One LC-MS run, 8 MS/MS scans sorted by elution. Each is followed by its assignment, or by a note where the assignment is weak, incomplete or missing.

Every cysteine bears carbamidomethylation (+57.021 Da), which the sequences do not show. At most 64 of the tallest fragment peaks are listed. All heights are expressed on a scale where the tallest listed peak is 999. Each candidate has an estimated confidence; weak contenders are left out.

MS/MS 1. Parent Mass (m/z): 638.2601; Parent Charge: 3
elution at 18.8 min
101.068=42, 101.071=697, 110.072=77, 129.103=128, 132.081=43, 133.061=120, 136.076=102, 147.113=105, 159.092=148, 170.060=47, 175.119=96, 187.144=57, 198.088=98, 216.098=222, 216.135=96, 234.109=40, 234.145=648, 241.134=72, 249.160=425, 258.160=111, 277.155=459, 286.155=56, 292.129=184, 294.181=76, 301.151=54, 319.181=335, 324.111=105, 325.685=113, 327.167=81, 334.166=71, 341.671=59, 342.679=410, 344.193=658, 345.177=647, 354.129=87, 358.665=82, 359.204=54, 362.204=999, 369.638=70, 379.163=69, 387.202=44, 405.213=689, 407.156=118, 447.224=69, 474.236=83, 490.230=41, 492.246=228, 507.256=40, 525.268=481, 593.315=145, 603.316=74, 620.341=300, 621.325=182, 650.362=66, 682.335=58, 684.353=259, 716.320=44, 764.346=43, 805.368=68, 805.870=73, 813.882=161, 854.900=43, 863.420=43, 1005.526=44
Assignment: no peptide assigned

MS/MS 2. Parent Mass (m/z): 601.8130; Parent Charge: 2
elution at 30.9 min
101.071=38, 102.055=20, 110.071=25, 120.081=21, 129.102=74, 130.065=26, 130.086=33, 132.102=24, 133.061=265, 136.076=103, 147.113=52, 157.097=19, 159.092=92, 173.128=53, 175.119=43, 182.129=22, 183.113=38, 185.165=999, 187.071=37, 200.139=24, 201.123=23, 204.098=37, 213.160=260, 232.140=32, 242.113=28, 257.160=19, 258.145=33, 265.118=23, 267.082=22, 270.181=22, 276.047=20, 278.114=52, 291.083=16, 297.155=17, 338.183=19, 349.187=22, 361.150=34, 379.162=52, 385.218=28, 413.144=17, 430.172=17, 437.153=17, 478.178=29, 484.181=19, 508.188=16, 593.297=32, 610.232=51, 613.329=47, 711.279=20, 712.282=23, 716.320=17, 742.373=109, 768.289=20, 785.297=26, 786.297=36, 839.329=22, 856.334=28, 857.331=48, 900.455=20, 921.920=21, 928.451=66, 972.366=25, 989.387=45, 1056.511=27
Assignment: RIDIDEWQK 0.80; else anything else 0.20
Matched peaks: immonium Q at 101.071, immonium E at 102.055, y1-H2O at 129.102, y1-NH3 at 130.086, y1 at 147.113, immonium W at 159.092, y2-H2O at 257.160, y2-NH3 at 258.145, b3 at 385.218, p-NH3++ at 593.297, b5 at 613.329, b6 at 742.373, a7 at 900.455, b7 at 928.451, b8 at 1056.511

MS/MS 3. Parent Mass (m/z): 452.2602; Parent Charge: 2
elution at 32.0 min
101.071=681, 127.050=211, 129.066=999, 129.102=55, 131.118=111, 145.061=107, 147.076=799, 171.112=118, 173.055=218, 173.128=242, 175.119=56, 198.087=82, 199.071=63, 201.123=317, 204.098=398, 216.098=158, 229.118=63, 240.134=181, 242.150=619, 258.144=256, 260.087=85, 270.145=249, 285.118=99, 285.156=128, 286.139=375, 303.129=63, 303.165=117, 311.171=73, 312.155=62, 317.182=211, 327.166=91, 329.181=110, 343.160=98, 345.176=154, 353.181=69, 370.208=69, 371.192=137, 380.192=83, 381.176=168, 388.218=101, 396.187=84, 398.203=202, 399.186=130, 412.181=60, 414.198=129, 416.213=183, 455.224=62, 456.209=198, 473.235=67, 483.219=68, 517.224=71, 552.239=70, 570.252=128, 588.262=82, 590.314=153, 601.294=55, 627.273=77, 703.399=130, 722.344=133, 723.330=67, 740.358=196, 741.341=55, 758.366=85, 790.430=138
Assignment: LSLGGISEK 0.70; else anything else 0.30
Matched peaks: y1-H2O at 129.102, a2 at 173.128, b2 at 201.123, y2-H2O at 258.144, y3-H2O at 345.176, y6 at 590.314, y7 at 703.399, y8 at 790.430
Likely co-fragmented peptide: GDLQSSLGAG, charge 2, m/z 452.72; its peaks: y2 at 147.076, b2 at 173.055, y3 at 204.098, b3 at 286.139, y4 at 317.182, b4 at 414.198, b6 at 588.262, b8 at 758.366

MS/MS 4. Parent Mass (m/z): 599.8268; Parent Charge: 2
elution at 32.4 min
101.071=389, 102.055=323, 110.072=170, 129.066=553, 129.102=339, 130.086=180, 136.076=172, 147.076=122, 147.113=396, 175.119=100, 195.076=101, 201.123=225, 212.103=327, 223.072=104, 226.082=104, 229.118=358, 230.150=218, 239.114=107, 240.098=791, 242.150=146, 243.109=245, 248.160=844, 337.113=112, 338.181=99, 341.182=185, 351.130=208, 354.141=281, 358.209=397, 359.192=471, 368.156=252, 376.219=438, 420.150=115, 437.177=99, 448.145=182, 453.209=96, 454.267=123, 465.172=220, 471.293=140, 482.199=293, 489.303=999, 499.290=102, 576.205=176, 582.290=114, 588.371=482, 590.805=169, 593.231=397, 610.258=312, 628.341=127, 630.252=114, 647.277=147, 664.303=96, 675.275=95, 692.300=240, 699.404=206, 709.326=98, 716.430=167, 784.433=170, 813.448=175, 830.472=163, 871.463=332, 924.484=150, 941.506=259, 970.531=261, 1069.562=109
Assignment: VEVSGVENIPR 0.90
Matched peaks: immonium E at 102.055, y1 at 175.119, a2 at 201.123, b2 at 229.118, y5 at 628.341, y7 at 784.433, y8 at 871.463, y9 at 970.531

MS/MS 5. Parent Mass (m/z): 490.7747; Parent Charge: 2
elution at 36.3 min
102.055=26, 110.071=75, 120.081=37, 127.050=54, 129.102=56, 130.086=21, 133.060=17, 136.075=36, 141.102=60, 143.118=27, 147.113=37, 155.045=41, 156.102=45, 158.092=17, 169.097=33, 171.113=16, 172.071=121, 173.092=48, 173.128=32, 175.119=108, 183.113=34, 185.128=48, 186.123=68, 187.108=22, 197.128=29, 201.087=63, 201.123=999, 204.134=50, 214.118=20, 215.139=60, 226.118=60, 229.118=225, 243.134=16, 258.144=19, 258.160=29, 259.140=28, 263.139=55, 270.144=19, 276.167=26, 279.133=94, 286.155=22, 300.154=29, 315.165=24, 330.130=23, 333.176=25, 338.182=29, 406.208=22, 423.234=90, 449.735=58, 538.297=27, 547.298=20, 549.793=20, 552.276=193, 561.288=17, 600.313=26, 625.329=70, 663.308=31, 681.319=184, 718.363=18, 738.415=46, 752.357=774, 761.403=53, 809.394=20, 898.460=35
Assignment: ELLSTVYR 0.75; else anything else 0.25
Matched peaks: a1 at 102.055, immonium Y at 136.075, y1-NH3 at 158.092, y1 at 175.119, a2 at 215.139, b2 at 243.134, y2 at 338.182, y4 at 538.297, y5 at 625.329, y6 at 738.415
Likely co-fragmented peptide: DIAEEFTR, charge 2, m/z 490.74; its peaks: b2 at 229.118, y2 at 276.167, b3 at 300.154, y3 at 423.234, y4 at 552.276, y5 at 681.319, y6 at 752.357

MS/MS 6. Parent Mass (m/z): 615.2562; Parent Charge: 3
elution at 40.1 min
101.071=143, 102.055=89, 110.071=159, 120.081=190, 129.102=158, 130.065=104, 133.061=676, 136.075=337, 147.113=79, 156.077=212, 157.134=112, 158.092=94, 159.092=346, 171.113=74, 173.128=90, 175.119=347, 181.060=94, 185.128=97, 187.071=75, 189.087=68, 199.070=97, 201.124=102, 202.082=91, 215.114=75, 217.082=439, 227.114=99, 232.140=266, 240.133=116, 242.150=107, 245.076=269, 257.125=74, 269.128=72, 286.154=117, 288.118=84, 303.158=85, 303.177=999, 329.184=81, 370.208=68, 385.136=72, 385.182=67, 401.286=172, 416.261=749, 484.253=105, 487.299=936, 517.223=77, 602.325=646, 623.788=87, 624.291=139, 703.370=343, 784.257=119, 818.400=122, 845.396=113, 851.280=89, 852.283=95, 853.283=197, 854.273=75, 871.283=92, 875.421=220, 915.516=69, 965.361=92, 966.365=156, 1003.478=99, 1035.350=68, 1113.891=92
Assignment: none found

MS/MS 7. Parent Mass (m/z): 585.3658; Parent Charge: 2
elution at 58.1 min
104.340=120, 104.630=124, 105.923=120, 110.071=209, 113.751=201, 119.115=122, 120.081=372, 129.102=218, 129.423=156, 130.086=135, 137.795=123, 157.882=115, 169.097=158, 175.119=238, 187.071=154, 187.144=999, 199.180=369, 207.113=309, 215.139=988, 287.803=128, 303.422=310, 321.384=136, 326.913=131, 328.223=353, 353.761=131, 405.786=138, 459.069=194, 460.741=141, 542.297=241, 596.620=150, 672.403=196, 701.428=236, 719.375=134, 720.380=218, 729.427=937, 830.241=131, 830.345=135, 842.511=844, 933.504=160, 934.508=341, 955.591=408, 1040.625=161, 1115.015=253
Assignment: TLLLGSPSLLR 0.90
Matched peaks: y1 at 175.119, a2 at 187.144, b2 at 215.139, b3 at 328.223, y6 at 672.403, y7 at 729.427, y8 at 842.511, y9 at 955.591

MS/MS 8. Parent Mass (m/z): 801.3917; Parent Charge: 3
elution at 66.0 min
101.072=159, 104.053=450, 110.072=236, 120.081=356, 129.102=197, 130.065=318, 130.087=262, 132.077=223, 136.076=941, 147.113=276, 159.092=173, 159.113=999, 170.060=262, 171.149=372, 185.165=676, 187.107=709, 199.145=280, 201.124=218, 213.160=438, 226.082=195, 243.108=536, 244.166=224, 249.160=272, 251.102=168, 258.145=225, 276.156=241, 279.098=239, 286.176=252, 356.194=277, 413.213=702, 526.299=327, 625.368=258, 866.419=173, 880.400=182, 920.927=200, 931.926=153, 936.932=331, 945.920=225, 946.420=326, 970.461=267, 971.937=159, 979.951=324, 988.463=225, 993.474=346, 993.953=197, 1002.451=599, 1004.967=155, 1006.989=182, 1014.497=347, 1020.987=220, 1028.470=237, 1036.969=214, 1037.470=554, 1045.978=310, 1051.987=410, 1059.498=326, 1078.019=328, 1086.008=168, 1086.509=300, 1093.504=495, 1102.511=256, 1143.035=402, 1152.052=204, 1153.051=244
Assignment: not identified

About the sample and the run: The study covers Homo sapiens and Mycobacterium tuberculosis H37Rv. Cleaved with trypsin. Tandem mass spectra were obtained on Q Exactive HF-X.